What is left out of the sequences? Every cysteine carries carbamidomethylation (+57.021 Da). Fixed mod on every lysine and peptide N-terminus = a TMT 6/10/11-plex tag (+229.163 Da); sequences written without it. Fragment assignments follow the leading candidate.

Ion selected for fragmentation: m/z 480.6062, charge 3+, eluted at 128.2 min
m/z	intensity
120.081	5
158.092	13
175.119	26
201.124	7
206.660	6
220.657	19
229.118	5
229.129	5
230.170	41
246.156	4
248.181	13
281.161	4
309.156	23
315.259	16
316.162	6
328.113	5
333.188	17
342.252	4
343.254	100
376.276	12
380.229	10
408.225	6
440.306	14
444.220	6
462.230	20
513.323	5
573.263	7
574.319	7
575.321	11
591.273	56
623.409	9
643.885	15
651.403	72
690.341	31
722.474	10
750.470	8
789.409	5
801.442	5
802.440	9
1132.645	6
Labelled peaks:
175.119  y1
246.156  y2
333.188  y3
462.230  y4
591.273  y5
690.341  y6
789.409  y7
343.254  b1
440.306  b2
651.403  b4
750.470  b5
158.092  y1-NH3
229.129  y2-NH3
316.162  y3-NH3
444.220  y4-H2O
573.263  y5-H2O
315.259  a1
623.409  a4
722.474  a5
201.124  int(VE-CO)
229.118  int(VE)
309.156  int(PPN)
408.225  int(PPNV)
230.170  cleaved tag
Assignment: LPPNVVEESAR - very strong, 99%
Molecular formula: C60[13C]4H107N16[15N]O20 | Theoretical neutral mass: 1438.7983 Da | Precursor mass error: -1.0 ppm | Explained intensity: 79% | Backbone bonds with an ion: 9 of 10

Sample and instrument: The sample is from Homo sapiens. Sample details: material: lung tissue; clinical group: never-smoker lung adenocarcinoma without EGFR or ALK alteration; extract: tryptic peptides, high-pH reversed-phase fraction, global proteome; fraction: 13. Digestion protease: trypsin. Instrument used: Q Exactive. Fragmentation used: HCD.